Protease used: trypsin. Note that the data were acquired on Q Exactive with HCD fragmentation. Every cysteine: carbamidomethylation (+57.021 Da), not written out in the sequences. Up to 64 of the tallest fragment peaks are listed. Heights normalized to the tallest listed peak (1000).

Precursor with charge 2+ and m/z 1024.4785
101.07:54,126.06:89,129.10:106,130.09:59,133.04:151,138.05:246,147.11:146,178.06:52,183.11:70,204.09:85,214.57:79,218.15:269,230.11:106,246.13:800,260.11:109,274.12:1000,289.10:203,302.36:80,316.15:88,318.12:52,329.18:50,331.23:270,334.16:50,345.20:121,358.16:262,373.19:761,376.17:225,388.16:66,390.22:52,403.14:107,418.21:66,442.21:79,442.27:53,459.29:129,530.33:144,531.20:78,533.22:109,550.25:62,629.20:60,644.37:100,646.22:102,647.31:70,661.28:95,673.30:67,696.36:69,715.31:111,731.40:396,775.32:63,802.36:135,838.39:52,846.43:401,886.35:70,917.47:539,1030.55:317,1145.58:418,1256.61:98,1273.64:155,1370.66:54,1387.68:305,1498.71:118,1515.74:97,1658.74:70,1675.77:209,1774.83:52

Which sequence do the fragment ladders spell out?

Converting the precursor at m/z 1024.4785 (2+) to neutral mass gives 2046.942 Da.

y ions, from the C-terminus, starting at water plus a proton (19.018):
y1 147.11: +128.09 = K
y2 218.15: +71.04 = A
y3 331.23: +113.08 = L/I
y4 459.29: +128.06 = Q
y5 530.33: +71.04 = A
y6 644.37: +114.04 = N
y7 731.40: +87.03 = S
y8 846.43: +115.03 = D
y9 917.47: +71.04 = A
y10 1030.55: +113.08 = L/I
y11 1145.58: +115.03 = D
y12 1273.64: +128.06 = Q
y13 1387.68: +114.04 = N
y14 1515.74: +128.06 = Q
y15 1675.77: +160.03 = C(+57.02)
y16 1774.83: +99.06 = V
Going from the last y ion to the whole peptide (MH+): 273.12 = a gap (could be C(+57.02) + L/I, or S + W, in either order)

Starting from a proton (1.007), the b series reads from the N-terminus:
b2 274.12: +273.11 = a gap (could be C(+57.02) + L/I, or S + W, in either order)
b3 373.19: +99.07 = V
b4 533.22: +160.03 = C(+57.02)
b5 661.28: +128.06 = Q
b6 775.32: +114.04 = N

Together the steps give {273.11}VCQNQDLADSNAQLAK, with each open stretch written as its mass. Mass does not tell L from I, so L stands for either.

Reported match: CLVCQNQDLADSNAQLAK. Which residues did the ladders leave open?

273.11 Da is C(cam)L, whose residues add up to 273.115.
Calculated mass 2046.946 Da; observed 2046.942 Da.

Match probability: 0.99
Fragment annotation: 101.07: immonium Q, 129.10: y1-H2O, 130.09: y1-NH3, 133.04: a1, 147.11: y1, 218.15: y2, 246.13: a2, 260.11: internal VC, 274.12: b2, 289.10: internal CQ, 331.23: y3, 345.20: a3, 373.19: b3, 388.16: internal VCQ, 403.14: internal CQN, 442.27: y4-NH3, 459.29: y4, 530.33: y5, 531.20: internal CQNQ, 533.22: b4, 644.37: y6, 661.28: b5, 731.40: y7, 775.32: b6, 838.39: y15 2+, 846.43: y8, 886.35: b7-NH3, 917.47: y9, 1030.55: y10, 1145.58: y11, 1256.61: y12-NH3, 1273.64: y12, 1370.66: y13-NH3, 1387.68: y13, 1498.71: y14-NH3, 1515.74: y14, 1658.74: y15-NH3, 1675.77: y15, 1774.83: y16